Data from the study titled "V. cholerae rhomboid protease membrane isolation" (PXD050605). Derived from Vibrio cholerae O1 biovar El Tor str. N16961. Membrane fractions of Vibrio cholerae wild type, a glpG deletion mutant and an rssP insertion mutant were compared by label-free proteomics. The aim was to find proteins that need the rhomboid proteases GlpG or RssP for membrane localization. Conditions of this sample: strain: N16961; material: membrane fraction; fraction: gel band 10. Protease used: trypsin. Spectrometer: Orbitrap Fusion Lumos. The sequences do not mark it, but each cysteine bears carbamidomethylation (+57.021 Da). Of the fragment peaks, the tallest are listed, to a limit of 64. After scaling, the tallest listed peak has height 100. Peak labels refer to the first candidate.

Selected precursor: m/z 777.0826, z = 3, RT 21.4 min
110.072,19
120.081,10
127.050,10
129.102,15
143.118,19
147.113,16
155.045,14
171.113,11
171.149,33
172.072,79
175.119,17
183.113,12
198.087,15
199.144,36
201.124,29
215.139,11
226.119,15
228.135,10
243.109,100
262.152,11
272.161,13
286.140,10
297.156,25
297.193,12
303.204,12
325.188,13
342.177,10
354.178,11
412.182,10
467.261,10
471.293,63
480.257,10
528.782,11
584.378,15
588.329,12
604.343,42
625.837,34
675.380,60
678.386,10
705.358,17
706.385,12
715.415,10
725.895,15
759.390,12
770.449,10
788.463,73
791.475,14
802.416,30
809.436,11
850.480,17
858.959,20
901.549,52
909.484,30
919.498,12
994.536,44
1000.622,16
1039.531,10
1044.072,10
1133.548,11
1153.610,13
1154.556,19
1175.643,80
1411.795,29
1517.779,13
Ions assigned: 110.072: Imm-H | 120.081: Imm-F | 129.102: y1-H2O | 143.118: AV-CO internal | 147.113: y1 | 155.045: b2-NH3 | 171.113: AV internal | 172.072: b2 | 215.139: LT internal | 226.119: PAG internal | 228.135: AVG internal | 243.109: b3 | 272.161: GLT internal | 303.204: y3 | 325.188: PAGV internal | 342.177: b4 | 471.293: y5 | 584.378: y6 | 588.329: y11²⁺ | 705.358: PVEHEL internal | 802.416: y15²⁺ | 850.480: y8 | 858.959: y16²⁺ | 909.484: y17²⁺ | 994.536: y19²⁺ | 1044.072: y20²⁺ | 1175.643: y11
Sequence: GNAVGLTLGFSHPVEHELPAGVK - confident, 99%
Modified residues: none
Elemental formula: C105H165N29O31
Bond coverage: 12 of 22
From protein: Large ribosomal subunit protein uL6 (rplF, Q9KNZ9)
Neutral mass: 2328.226 Da
Stretches of unproven order: G1-N2, G5-L6, G9-H12, P13-E15, H16-E17, P19-A20, G21-V22